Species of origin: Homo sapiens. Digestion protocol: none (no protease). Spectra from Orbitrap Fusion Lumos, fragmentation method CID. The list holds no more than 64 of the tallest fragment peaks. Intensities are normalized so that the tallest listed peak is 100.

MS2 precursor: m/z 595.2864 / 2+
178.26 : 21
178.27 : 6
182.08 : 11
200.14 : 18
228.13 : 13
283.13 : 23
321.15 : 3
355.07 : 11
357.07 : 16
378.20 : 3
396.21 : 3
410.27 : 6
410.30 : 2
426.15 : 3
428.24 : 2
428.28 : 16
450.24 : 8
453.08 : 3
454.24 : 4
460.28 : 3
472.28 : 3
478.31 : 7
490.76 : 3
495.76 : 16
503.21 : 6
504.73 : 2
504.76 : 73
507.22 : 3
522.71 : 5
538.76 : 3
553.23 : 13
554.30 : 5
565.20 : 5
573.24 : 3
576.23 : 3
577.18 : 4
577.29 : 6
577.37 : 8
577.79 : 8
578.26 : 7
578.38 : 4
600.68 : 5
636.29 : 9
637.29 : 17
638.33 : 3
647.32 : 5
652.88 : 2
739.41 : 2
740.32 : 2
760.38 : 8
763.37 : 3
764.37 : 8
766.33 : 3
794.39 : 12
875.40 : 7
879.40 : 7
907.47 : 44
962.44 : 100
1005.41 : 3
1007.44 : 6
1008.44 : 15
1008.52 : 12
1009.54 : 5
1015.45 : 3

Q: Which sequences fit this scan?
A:
1) NISDYFFQR	99%

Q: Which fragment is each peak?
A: [(962.44, "y7"), (200.14, "a2"), (228.13, "b2"), (450.24, "y3"), (760.38, "y5"), (875.40, "y6"), (576.23, "b5-NH3"), (573.24, "internal DYFF"), (1015.45, "b8"), (740.32, "b6")]
Further peaks fit a co-eluting peptide: RM[Oxidation]LETFLTY [z=2] - y1 182.08, y2 283.13, y3 396.21, b5 647.32, b6 794.39, b7 907.47, b8 1008.52